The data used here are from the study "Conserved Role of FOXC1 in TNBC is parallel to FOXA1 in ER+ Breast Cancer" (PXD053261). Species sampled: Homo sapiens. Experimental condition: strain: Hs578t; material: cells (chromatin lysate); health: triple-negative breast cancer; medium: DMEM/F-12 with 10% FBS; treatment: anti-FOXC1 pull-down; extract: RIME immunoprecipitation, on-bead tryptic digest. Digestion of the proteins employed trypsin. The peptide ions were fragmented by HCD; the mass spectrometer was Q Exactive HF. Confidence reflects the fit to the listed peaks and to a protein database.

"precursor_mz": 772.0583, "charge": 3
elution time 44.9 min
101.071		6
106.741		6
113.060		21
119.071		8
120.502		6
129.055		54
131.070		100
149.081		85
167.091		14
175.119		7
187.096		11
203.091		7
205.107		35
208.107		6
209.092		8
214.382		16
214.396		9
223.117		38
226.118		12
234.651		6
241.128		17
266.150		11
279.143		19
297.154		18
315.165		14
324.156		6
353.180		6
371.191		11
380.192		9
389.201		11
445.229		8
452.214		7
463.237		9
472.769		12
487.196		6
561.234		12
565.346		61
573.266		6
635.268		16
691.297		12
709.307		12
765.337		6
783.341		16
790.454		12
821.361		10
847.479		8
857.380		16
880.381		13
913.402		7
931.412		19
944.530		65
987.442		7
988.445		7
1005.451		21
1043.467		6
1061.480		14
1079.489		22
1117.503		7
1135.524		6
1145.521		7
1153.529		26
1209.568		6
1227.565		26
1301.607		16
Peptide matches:
- QPPPAPPEQADGNAPGPQPPPVR 90%
PTMs: none; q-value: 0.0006; Protein match: Forkhead box protein C1 (FOXC1, Q12948); Measured neutral mass: 2313.153 Da
Fragment matches: 175.12 y1 +R | 234.65 y4 2+ +PPV | 565.35 y5 +P | 790.45 y7 +PQ | 847.48 y8 +G | 944.53 y9 +P | 472.77 y9 2+ | 226.12 b2 +QP | 208.11 b2-H2O | 209.09 b2-NH3 | 101.07 a1